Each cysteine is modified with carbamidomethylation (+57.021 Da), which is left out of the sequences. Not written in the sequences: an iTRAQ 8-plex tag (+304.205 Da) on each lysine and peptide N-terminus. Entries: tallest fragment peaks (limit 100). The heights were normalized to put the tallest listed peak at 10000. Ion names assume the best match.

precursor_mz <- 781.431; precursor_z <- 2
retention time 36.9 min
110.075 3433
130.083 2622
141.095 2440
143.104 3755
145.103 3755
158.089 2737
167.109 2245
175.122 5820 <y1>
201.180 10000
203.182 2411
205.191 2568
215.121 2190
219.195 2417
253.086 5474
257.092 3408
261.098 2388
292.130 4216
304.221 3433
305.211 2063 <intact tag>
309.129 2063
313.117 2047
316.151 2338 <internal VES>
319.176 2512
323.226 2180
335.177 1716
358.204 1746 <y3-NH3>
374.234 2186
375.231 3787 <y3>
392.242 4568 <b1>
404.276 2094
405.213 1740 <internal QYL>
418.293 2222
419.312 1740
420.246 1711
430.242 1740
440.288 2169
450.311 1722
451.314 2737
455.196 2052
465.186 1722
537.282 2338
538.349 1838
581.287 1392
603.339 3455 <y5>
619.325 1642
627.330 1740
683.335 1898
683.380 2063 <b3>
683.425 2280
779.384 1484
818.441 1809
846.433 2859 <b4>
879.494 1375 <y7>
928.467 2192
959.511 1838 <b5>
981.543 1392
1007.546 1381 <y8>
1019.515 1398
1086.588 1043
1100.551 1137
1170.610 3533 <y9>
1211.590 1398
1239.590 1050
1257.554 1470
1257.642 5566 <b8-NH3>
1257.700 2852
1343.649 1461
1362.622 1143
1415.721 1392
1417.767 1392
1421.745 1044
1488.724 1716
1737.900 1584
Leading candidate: SYQYLVESIR, very strong, 99%
PTMs: only the fixed ones; Elemental formula: C64[13C]7H112N17[15N]O21; Explained intensity: 25%; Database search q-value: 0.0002; From protein: 2-methoxy-6-polyprenyl-1,4-benzoquinol methylase, mitochondrial (Coq5, Q4G064); Taxon: Rattus norvegicus; Observed mass: 1560.847 Da

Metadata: Material from Rattus norvegicus was analysed. The study looks for brain proteins altered in sepsis-associated encephalopathy in a rat model. Rats got cecal ligation and puncture (CLP) or sham surgery, whole brains were taken 24 h later, and pooled brain lysates from both groups were compared by isobaric-labelled quantitative proteomics. Conditions of this sample: strain: Sprague-Dawley; material: whole brain tissue; time: 24 h after surgery; mixed groups: cecal ligation and puncture sepsis and sham surgery. Proteins were subjected to digestion with trypsin. The spectra were recorded on TripleTOF 5600.